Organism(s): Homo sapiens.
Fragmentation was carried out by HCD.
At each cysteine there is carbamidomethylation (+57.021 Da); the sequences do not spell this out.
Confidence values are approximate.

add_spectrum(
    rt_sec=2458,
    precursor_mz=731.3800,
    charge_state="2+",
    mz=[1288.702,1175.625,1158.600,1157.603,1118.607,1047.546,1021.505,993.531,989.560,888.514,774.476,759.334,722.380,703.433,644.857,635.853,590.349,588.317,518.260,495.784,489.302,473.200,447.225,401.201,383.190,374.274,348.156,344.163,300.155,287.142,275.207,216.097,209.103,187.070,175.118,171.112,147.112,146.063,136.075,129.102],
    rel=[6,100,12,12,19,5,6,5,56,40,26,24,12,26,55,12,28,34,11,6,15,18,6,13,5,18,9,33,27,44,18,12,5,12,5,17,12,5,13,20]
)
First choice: [Acetyl]-MIGETNALTDVKK
Posterior probability: 0.90
Mods: acetylation on the N-terminus | Chemical formula: C62H108N16O22S | Monoisotopic mass: 1460.7545 Da | Share of listed intensity explained: 91% | Protein: Tektin-3 (TEKT3, Q9BXF9) | Location: 167-179 | Measured neutral mass: 1460.745 Da
Assignments: [(147.11, "y1 +K"), (275.21, "y2 +K"), (374.27, "y3 +V"), (489.30, "y4 +D"), (590.35, "y5 +T"), (703.43, "y6 +L"), (774.48, "y7 +A"), (888.51, "y8 +N"), (989.56, "y9 +T"), (1118.61, "y10 +E"), (1175.63, "y11 +G"), (588.32, "y11^2+"), (1288.70, "y12 +I"), (644.86, "y12^2+"), (287.14, "b2 +[Acetyl]-MI"), (344.16, "b3 +G"), (473.20, "b4 +E"), (759.33, "b7 +TNA"), (129.10, "y1-H2O"), (1157.60, "y11-H2O"), (1158.60, "y11-NH3"), (635.85, "y12-H2O^2+"), (146.06, "a1"), (722.38, "precursor-H2O^2+"), (171.11, "internal-IG"), (187.07, "internal-GE"), (216.10, "internal-TN"), (300.16, "internal-IGE"), (401.20, "internal-IGET")]